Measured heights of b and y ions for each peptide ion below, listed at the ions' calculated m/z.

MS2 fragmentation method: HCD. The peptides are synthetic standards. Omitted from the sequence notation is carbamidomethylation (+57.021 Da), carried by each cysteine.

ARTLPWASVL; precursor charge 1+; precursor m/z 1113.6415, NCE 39
228.146 : 0.89 b2
231.170 : 0.08 y2
318.202 : 0.08 y3
329.193 : 1.00 b3
442.277 : 0.43 b4
539.330 : 0.08 b5
575.319 : 0.05 y5
672.372 : 0.49 y6
725.409 : 0.14 b6
796.446 : 0.14 b7
883.478 : 0.19 b8
982.547 : 0.27 b9

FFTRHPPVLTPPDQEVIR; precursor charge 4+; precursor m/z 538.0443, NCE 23
175.119 : 0.08 y1
288.203 : 0.14 y2
322.690 : 0.08 y5++
387.271 : 0.34 y3
399.557 : 0.03 b10+++
428.730 : 0.02 y7++
477.256 : 0.23 y8++
491.767 : 0.03 b8++
502.602 : 0.03 b13+++
516.314 : 0.34 y4
545.288 : 0.03 b14+++
548.309 : 0.19 b9++
552.293 : 0.01 b4
585.328 : 0.03 y15+++
588.302 : 0.05 b15+++
598.832 : 1.00 b10++
644.373 : 0.27 y5
647.359 : 0.04 b11++
689.352 : 0.06 b5
753.399 : 0.29 b13++
759.400 : 0.14 y6
817.428 : 0.11 b14++
856.452 : 0.13 y7
881.949 : 0.06 b15++

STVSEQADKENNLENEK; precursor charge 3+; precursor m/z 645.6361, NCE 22
147.113 : 0.01 y1
189.087 : 0.29 b2
288.155 : 0.06 b3
375.187 : 0.05 b4
390.198 : 0.03 y3
430.709 : 0.01 y7++
504.230 : 0.02 b5
519.241 : 0.09 y4
538.249 : 0.02 b10++
559.278 : 0.02 y9++
595.270 : 0.03 b11++
616.791 : 0.07 y10++
632.325 : 0.07 y5
652.310 : 0.19 y11++
703.326 : 0.01 b7
708.834 : 0.04 b13++
716.339 : 0.19 y12++
746.368 : 0.04 y6
780.860 : 0.20 y13++
824.376 : 1.00 y14++
860.411 : 0.03 y7
873.911 : 0.67 y15++
924.435 : 0.02 y16++

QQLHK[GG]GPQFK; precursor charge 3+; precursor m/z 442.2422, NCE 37
147.113 : 0.62 y1
257.124 : 0.06 b2
260.150 : 0.07 y4++
294.181 : 0.72 y2
422.240 : 0.08 y3
452.243 : 0.10 b7++
478.259 : 0.08 y7++
507.267 : 0.36 b4
519.293 : 0.45 y4
576.314 : 1.00 y5
818.452 : 0.21 y6
955.511 : 0.08 y7

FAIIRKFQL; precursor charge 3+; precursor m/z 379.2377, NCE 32
132.102 : 0.39 y1
219.113 : 0.25 b2
260.160 : 0.06 y2
346.216 : 0.10 y5++
365.242 : 0.23 b6++
402.758 : 0.42 y6++
438.776 : 0.35 b7++
459.300 : 0.28 y7++
494.819 : 0.45 y8++
691.425 : 0.61 y5
729.477 : 0.35 b6
804.509 : 1.00 y6
876.545 : 0.08 b7

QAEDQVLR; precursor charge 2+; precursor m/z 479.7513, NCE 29
175.119 : 0.76 y1
200.103 : 0.16 b2
258.169 : 0.02 y4++
288.203 : 1.00 y2
315.682 : 0.02 y5++
329.146 : 0.05 b3
380.203 : 0.02 y6++
387.271 : 0.72 y3
415.722 : 0.01 y7++
444.173 : 0.13 b4
515.330 : 0.80 y4
630.357 : 0.93 y5
759.400 : 1.00 y6
784.384 : 0.01 b7
830.437 : 0.28 y7

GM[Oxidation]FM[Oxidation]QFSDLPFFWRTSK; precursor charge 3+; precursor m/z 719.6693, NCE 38
147.113 : 0.08 y1
205.064 : 0.45 b2
234.145 : 0.04 y2
335.193 : 0.07 y3
339.190 : 0.01 y5++
352.133 : 0.18 b3
412.724 : 0.04 y6++
486.259 : 0.04 y7++
491.294 : 0.13 y4
499.168 : 0.06 b4
534.785 : 0.22 y8++
591.327 : 0.03 y9++
627.227 : 0.04 b5
677.373 : 0.35 y5
692.356 : 0.03 y11++
774.295 : 0.02 b6
824.441 : 0.59 y6
962.431 : 0.01 b15++
971.510 : 0.43 y7
976.354 : 0.01 b8
1068.562 : 1.00 y8
1089.438 : 0.01 b9
1181.647 : 0.19 y9
1296.674 : 0.04 y10
1383.706 : 0.10 y11
1530.774 : 0.06 y12
1658.833 : 0.01 y13

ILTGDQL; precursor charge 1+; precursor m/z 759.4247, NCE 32
227.175 : 1.00 b2
260.160 : 0.58 y2
328.223 : 0.24 b3
375.187 : 0.21 y3
500.271 : 0.39 b5
533.257 : 0.72 y5
628.330 : 0.41 b6
646.341 : 0.24 y6

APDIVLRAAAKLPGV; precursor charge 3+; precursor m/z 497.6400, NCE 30
118.086 : 0.02 y1
169.097 : 0.13 b2
272.160 : 1.00 y3
284.124 : 0.11 b3
385.245 : 0.09 y4
441.780 : 0.02 y9++
498.322 : 0.21 y10++
547.856 : 0.32 y11++
584.377 : 0.02 y6
604.398 : 0.38 y12++
610.380 : 0.04 b12++
661.911 : 0.87 y13++
710.438 : 0.23 y14++
907.536 : 0.02 b9

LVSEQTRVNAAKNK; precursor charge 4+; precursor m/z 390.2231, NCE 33
147.113 : 0.27 y1
213.160 : 0.19 b2
230.648 : 0.02 y4++
261.156 : 0.76 y2
266.166 : 0.03 y5++
323.188 : 0.01 y6++
389.251 : 0.17 y3
420.234 : 0.03 y11+++
449.244 : 0.03 y12+++
450.772 : 0.09 y8++
460.288 : 0.15 y4
501.296 : 0.51 y9++
531.325 : 0.09 y5
565.325 : 1.00 y10++
629.847 : 0.38 y11++
645.368 : 0.09 y6
673.363 : 0.61 y12++
744.436 : 0.05 y7

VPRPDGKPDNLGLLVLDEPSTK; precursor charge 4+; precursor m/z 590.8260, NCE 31
147.113 : 0.02 y1
168.100 : 0.02 y3++
197.128 : 0.01 b2
248.160 : 0.04 y2
335.193 : 0.03 y3
353.230 : 0.07 b3
395.203 : 0.10 y7++
416.223 : 0.02 b12+++
432.245 : 0.52 y4
444.737 : 0.02 y8++
453.917 : 0.01 b13+++
481.756 : 0.01 b9++
538.778 : 0.04 b10++
561.288 : 0.25 y5
565.309 : 0.12 b5
595.320 : 0.07 b11++
622.331 : 0.06 b6
623.831 : 0.37 b12++
676.315 : 0.83 y6
680.373 : 1.00 b13++
736.915 : 0.84 b14++
750.426 : 0.08 b7
786.449 : 0.31 b15++
789.399 : 0.83 y7
888.467 : 0.28 y8
900.504 : 0.02 b17++
962.505 : 0.03 b9
1001.551 : 0.04 y9
1076.548 : 0.02 b10
1189.632 : 0.02 b11

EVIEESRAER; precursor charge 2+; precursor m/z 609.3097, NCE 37
175.119 : 1.00 y1
229.118 : 0.88 b2
304.162 : 0.07 y2
309.670 : 0.57 y5++
342.202 : 0.12 b3
374.191 : 0.40 y6++
375.199 : 0.24 y3
438.712 : 0.15 y7++
471.245 : 0.07 b4
495.254 : 0.45 y8++
531.300 : 0.02 y4
544.788 : 0.60 y9++
618.332 : 0.12 y5
747.374 : 0.11 y6
843.421 : 0.09 b7
876.417 : 0.20 y7
914.458 : 0.08 b8
989.501 : 0.18 y8
1043.500 : 0.41 b9

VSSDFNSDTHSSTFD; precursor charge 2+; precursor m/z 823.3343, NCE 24
134.045 : 0.05 y1
187.108 : 0.58 b2
274.140 : 0.05 b3
281.113 : 1.00 y2
382.161 : 0.17 y3
389.167 : 0.37 b4
469.193 : 0.03 y4
536.235 : 0.24 b5
556.225 : 0.07 y5
589.241 : 0.02 b11++
629.255 : 0.11 y11++
632.757 : 0.06 b12++
650.278 : 0.22 b6
683.281 : 0.24 b13++
686.768 : 0.04 y12++
693.284 : 0.22 y6
730.284 : 0.26 y13++
737.310 : 0.05 b7
756.815 : 0.23 b14++
773.800 : 0.25 y14++
794.332 : 0.26 y7
852.337 : 0.06 b8
909.358 : 0.28 y8
953.385 : 0.03 b9
996.391 : 0.55 y9
1090.444 : 0.05 b10
1110.433 : 0.64 y10
1177.476 : 0.06 b11
1257.502 : 0.29 y11
1264.508 : 0.13 b12
1365.555 : 0.20 b13
1372.529 : 0.18 y12
1459.561 : 0.27 y13
1546.593 : 0.11 y14

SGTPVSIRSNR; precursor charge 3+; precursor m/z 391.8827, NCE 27
145.061 : 0.03 b2
175.119 : 0.03 y1
246.108 : 0.04 b3
366.709 : 0.09 y6++
376.194 : 0.01 y3
416.243 : 0.16 y7++
464.770 : 1.00 y8++
515.294 : 0.09 y9++
543.804 : 0.09 y10++